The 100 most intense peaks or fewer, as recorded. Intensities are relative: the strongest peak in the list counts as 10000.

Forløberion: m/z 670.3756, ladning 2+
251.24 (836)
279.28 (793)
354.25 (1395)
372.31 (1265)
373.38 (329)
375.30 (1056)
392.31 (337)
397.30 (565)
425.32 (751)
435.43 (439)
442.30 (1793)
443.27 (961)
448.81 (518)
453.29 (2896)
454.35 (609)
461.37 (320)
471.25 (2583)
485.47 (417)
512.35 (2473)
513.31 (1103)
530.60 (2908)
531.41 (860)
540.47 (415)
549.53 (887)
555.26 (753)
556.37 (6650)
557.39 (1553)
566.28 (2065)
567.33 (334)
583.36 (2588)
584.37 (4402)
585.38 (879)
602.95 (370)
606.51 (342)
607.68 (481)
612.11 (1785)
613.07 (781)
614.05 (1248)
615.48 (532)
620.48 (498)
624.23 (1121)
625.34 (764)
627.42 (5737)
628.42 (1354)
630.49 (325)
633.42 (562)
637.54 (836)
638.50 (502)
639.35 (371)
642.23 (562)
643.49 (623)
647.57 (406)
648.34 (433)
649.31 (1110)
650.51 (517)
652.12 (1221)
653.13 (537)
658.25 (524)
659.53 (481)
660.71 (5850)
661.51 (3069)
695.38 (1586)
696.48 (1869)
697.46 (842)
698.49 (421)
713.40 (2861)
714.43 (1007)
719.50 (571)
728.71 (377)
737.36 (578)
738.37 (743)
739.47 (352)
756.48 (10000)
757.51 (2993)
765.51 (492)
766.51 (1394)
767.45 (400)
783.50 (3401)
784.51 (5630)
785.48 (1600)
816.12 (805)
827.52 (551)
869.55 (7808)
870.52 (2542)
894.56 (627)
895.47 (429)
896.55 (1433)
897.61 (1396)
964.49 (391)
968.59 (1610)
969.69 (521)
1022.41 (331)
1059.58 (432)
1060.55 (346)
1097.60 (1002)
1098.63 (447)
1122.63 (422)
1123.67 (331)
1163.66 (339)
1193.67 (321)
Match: EIEVIEAPIQAK (98%)
Modified residues: none
Elemental formula: C60H102N14O20
Theoretical neutral mass: 1338.7395 Da
Precursor error: -2.1 ppm
Residues whose order the peaks leave open: E1-I2, P8-Q10, A11-K12
Marked peaks: 556.37 [y(5)], 627.42 [y(6)], 756.48 [y(7)], 869.55 [y(8)], 968.59 [y(9)], 1097.60 [y(10)], 549.53 [y(10)^2], 372.31 [b(3)], 471.25 [b(4)], 584.37 [b(5)], 713.40 [b(6)], 784.51 [b(7)], 1122.63 [b(10)], 442.30 [y(4)-NH3], 738.37 [y(7)-H2O], 354.25 [b(3)-H2O], 453.29 [b(4)-H2O], 566.28 [b(5)-H2O], 695.38 [b(6)-H2O], 766.51 [b(7)-H2O], 373.38 [b(3) M+1], 454.35 [b(4)-H2O M+1], 557.39 [y(5) M+1], 567.33 [b(5)-H2O M+1], 585.38 [b(5) M+1], 628.42 [y(6) M+1], 714.43 [b(6) M+1], 757.51 [y(7) M+1], 767.45 [b(7)-H2O M+1], 785.48 [b(7) M+1], 870.52 [y(8) M+1], 969.69 [y(9) M+1], 1098.63 [y(10) M+1], 1123.67 [b(10) M+1]

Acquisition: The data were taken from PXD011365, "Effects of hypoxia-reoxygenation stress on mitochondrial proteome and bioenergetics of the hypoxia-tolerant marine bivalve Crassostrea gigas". Sample: Magallana gigas. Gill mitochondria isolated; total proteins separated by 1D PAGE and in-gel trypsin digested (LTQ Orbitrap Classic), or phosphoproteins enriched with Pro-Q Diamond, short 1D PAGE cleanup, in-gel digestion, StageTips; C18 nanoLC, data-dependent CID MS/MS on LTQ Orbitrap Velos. Recorded for this sample: material: gill mitochondria; extract: phosphoprotein-enriched mitochondrial proteins. Digest: trypsin. Fragment tolerance: 0.5 m/z.